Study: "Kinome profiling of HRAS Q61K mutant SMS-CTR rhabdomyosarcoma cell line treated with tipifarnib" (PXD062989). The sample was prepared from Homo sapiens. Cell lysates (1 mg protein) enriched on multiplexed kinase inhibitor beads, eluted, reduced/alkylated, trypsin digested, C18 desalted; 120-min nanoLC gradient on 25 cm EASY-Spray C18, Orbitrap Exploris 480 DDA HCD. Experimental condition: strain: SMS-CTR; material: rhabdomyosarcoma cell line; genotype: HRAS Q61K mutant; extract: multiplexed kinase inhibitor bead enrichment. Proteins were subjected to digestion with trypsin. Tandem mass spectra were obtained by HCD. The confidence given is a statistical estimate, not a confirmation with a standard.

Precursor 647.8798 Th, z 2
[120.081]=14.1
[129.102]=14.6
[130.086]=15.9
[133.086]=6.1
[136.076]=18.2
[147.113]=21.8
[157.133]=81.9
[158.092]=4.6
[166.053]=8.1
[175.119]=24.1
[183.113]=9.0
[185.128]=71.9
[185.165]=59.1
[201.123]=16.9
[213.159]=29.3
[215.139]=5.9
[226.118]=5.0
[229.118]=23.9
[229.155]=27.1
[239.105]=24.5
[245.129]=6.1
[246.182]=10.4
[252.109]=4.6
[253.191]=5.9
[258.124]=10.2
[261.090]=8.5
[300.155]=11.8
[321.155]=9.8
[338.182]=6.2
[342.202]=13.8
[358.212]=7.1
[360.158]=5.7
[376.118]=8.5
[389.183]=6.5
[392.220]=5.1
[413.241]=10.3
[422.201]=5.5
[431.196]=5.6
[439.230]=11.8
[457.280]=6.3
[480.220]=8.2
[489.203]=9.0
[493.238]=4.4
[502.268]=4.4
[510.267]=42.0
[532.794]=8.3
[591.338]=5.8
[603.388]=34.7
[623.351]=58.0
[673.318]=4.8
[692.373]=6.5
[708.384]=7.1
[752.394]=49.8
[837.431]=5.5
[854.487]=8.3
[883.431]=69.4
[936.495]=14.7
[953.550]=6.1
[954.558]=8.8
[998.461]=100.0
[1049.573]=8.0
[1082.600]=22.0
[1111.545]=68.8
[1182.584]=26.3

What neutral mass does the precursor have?
Using (m/z − 1.00728) × 2, the mass is 1293.745 Da.

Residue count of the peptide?
Residues: 11.

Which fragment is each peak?
F immonium = 120.081, y1-H2O = 129.102, y1-NH3 = 130.086, y1 = 147.113, a2 = 185.165, b2 = 213.159, y2-NH3 = 229.155, y2 = 246.182, b3 = 342.202, internal PFI = 358.212, internal PFIV = 457.280, internal EVNH = 480.220, y9-H2O 2+ = 532.794, y10 2+ = 591.338, y5 = 603.388, b6 = 692.373, y7 = 854.487, b8 = 936.495, y8 = 953.550, b9 = 1049.573, y9 = 1082.600

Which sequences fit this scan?
LVEVNHPFIVK
Estimated probability: 99%

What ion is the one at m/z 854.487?
The ion at m/z 854.487 is y7, corresponding to the last 7 residues (NHPFIVK), charge 1+.

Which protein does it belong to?
Ribosomal protein S6 kinase alpha-6 (RPS6KA6, Q9UK32), residues 127 to 137; the same sequence is also encoded elsewhere (other genes: 1).

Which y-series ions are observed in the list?
y1, y2, y5, y7, y8, y9 and y10.